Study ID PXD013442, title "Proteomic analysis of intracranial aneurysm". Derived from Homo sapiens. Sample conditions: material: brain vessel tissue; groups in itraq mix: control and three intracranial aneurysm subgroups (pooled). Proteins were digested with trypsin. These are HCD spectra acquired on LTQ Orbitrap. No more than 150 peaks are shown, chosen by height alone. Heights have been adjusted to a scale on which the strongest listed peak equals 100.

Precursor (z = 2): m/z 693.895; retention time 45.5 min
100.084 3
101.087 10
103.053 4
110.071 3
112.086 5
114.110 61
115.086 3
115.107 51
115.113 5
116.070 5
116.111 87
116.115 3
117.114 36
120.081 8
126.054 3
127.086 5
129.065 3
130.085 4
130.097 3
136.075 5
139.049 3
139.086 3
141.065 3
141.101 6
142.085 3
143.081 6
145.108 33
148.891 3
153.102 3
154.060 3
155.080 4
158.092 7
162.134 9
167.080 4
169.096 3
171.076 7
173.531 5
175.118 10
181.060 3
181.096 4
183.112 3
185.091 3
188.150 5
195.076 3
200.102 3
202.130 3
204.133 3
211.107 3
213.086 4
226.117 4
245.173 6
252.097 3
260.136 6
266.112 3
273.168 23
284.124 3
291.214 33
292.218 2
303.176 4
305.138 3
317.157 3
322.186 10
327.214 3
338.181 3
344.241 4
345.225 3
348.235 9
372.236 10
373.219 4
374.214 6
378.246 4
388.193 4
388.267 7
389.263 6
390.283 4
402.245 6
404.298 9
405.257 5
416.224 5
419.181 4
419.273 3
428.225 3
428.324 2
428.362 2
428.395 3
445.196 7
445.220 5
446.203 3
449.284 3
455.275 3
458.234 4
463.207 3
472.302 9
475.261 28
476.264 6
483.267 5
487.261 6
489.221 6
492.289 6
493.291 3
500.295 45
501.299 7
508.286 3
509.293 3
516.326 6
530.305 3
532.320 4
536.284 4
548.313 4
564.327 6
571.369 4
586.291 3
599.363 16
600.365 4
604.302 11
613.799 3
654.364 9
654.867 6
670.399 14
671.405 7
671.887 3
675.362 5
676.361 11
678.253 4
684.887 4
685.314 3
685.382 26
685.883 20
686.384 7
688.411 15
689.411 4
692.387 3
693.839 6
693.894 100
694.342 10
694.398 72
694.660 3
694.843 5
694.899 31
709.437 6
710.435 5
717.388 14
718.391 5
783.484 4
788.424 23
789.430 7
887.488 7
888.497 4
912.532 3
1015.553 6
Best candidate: [iTRAQ4plex]-QVQVALETAQR - 0.99
Modified residues: an iTRAQ 4-plex tag on the N-terminus
Formula: C56[13C]3H103N18[15N]O19
Matched intensity: 63%
Protein: Plectin (PLEC, Q15149)
Species: Homo sapiens
Observed mass: 1385.775 Da
Residues the ladder does not order: none
Annotated peaks: y1 175.12, y2 303.18, y3 374.21, y4 475.26, y5 604.30, y6 717.39, y7 788.42, y8 887.49, y9 1015.55, b1 273.17, b2 372.24, b3 500.30, b4 599.36, b5 670.40, b6 783.48, b7 912.53, y1-NH3 158.09, y4-NH3 458.23, y5-H2O 586.29, b3-NH3 483.27, a1 245.17, a2 344.24, a3 472.30, a4 571.37, prec-H2O^2 684.89, prec-NH3^2 685.38, prec^2 693.89, AQ internal 200.10, imm(R-NH3) 112.09, intact tag 145.11, tag reporter 114.11, tag reporter 115.11, tag reporter 115.11, tag reporter 116.11, tag reporter 116.12, tag reporter 117.11, y4 isotope 476.26, b3 isotope 501.30, b4 isotope 600.37, b5 isotope 671.41, prec-NH3^2 isotope 685.88, prec-NH3^2 2nd isotope 686.38, prec^2 isotope 694.40, prec^2 2nd isotope 694.90, y6 isotope 718.39, y7 isotope 789.43, y8 isotope 888.50